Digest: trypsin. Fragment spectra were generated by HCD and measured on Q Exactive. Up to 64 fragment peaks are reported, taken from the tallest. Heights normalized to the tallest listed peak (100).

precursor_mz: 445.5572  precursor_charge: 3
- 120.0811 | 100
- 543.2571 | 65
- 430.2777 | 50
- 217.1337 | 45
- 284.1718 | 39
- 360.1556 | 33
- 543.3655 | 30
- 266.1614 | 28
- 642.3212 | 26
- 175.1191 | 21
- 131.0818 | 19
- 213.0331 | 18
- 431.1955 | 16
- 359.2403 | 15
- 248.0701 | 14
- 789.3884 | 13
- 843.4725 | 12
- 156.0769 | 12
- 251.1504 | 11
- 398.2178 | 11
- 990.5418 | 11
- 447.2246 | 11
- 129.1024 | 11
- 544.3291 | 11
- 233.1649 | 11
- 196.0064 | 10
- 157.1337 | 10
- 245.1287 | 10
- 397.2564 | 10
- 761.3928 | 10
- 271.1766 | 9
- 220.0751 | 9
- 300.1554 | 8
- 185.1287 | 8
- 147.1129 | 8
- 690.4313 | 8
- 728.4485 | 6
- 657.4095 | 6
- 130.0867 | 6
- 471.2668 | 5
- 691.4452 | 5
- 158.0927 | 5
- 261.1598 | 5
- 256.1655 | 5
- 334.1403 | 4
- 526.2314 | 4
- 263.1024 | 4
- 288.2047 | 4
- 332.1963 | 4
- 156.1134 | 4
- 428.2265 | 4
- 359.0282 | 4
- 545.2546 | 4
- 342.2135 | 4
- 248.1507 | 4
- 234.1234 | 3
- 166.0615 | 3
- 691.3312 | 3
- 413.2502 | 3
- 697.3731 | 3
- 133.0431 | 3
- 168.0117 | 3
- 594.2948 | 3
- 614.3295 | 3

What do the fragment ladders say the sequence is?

Precursor neutral mass is 1333.650 Da (m/z 445.5572, charge state 3+).

y ions read from the C-terminal end; the starting point is water plus a proton (19.018):
y1 147.1129: +128.0951 = K
y2 284.1718: +137.0589 = H
y3 397.2564: +113.0846 = L/I
y4 544.3291: +147.0727 = F
y5 657.4095: +113.0804 = L/I
y6 728.4485: +71.0390 = A
y7 843.4725: +115.0240 = D
y8 990.5418: +147.0693 = F
Remaining mass between the last y ion and MH+: 344.12 = a gap, left open

So far the sequence reads [344.12 Da]FDALFLHK, with masses in place of the unread parts. Any L could be I.

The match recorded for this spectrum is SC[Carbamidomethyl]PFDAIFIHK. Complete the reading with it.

Gap 344.12 -> SC[Carbamidomethyl]P (344.115)
The peptide's calculated mass is 1333.649 Da.

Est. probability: 99%
What each peak is: F immonium (120.0811), y1-H2O (129.1024), y1-NH3 (130.0867), C(cam) immonium (133.0431), y1 (147.1129), a2 (220.0751), b2 (248.0701), y2-H2O (266.1614), y2 (284.1718), int DAI (300.1554), int AIF (332.1963), int FDA (334.1403), int PFD (360.1556), y3 (397.2564), int FIH (398.2178), int PFDA (431.1955), int FDAI (447.2246), y4 (544.3291), y5 (657.4095), y6 (728.4485), y7 (843.4725), y8 (990.5418)